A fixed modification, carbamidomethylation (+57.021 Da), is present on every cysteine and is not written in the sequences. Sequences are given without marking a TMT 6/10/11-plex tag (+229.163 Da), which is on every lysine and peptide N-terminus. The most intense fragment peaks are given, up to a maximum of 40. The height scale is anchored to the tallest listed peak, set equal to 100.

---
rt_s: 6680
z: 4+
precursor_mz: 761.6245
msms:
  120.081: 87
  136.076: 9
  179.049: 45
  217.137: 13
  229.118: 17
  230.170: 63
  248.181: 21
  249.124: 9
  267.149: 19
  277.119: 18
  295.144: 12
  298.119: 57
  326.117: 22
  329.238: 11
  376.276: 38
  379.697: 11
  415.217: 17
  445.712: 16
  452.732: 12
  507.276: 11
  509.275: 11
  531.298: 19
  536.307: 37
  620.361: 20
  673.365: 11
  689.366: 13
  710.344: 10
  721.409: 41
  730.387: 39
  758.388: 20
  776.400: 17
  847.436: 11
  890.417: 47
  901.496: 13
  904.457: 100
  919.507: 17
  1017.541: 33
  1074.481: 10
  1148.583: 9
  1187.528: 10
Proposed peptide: VSDTGSAGLM(ox)LVEFFAPWCGHCK
Estimated probability: 0.80
Other possibilities: VSDTGSAGLMLVEFFAPW(ox)CGHCK, probability 0.15
The doubt is over which residue is modified.
Source protein: Protein disulfide-isomerase A3 (Pdia3, P27773)
Protein's organism: Mus musculus
Observed mass: 3042.469 Da
Annotated peaks (top candidate): imm(F) at 120.081 | internal VE at 229.118 | whole tag at 230.170 | internal EF-CO at 249.124 | internal FF-CO at 267.149 | internal EF at 277.119 | internal FF at 295.144 | b1 at 329.238 | y1 at 376.276 | y5^2 at 445.712 | b3 at 531.298 | y2 at 536.307 | y3 at 673.365 | b5 at 689.366 | y4 at 730.387 | b6-H2O at 758.388 | b6 at 776.400 | b7 at 847.436 | y5 at 890.417 | b8 at 904.457 | b9 at 1017.541

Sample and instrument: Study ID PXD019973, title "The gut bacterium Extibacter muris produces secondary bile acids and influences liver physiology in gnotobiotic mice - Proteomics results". The analysed material came from Mus musculus. Conditions of this sample: material: liver. The peptides come from proteins digested with trypsin. Spectra from Q Exactive HF.